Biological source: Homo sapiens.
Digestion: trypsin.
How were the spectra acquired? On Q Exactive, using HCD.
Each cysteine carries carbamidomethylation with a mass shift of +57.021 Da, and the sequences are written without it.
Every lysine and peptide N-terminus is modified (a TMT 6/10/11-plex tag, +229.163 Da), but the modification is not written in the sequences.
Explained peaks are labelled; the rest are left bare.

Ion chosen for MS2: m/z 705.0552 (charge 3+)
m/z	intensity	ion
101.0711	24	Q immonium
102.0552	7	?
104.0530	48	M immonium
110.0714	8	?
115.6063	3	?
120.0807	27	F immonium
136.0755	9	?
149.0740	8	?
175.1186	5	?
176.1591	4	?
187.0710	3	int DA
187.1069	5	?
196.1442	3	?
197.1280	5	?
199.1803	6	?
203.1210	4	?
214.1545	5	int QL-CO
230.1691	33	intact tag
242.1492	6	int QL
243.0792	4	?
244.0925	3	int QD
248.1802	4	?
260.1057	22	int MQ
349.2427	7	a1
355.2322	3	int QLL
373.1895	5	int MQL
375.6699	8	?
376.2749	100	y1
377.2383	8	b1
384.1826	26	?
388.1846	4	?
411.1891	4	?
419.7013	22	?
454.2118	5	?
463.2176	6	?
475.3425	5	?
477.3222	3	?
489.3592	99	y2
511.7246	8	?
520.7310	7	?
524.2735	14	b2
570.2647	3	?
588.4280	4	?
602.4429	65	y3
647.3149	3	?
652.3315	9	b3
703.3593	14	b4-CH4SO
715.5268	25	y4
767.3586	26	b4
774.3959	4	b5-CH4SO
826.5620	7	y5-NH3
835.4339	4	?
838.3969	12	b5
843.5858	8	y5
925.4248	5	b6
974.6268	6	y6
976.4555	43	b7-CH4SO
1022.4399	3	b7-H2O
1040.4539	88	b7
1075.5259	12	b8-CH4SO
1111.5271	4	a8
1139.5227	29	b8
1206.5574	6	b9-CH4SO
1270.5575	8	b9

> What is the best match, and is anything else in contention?
FM[Oxidation]QDASDVMQLLLK
Certainty: secure, 99%